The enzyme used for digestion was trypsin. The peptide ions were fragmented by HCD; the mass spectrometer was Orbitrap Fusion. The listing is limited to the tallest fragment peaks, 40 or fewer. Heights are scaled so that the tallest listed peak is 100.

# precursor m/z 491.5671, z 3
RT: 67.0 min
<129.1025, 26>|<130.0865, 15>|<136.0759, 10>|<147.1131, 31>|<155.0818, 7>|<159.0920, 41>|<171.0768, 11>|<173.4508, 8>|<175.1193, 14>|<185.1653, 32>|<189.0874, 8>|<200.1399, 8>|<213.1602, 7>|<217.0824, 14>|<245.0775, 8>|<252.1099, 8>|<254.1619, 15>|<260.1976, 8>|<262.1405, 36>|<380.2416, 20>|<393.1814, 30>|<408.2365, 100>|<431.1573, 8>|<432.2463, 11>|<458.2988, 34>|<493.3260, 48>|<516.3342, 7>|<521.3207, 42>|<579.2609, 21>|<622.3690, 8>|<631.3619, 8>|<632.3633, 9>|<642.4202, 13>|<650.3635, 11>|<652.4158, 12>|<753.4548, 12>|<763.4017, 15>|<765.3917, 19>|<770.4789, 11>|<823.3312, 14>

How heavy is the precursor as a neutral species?
1471.679 Da, calculated as (m/z − 1.00728) × 3.

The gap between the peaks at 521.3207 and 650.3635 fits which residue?
A residue mass of 129.0426, that of glutamate (E), matches the observed gap of 129.0428.

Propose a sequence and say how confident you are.
RPPGLEDEWMDK
Assignment confidence: 99%
Could also be: none

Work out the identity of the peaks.
  129.1025 y1-H2O
  130.0865 y1-NH3
  147.1131 y1
  155.0818 int. PG
  159.0920 immonium W
  217.0824 int. ED-CO
  245.0775 int. ED
  254.1619 b2
  262.1405 y2
  380.2416 a4
  393.1814 y3
  408.2365 b4
  431.1573 int. DEW
  493.3260 a5
  521.3207 b5
  579.2609 y4
  622.3690 a6
  650.3635 b6
  765.3917 b7
  823.3312 y6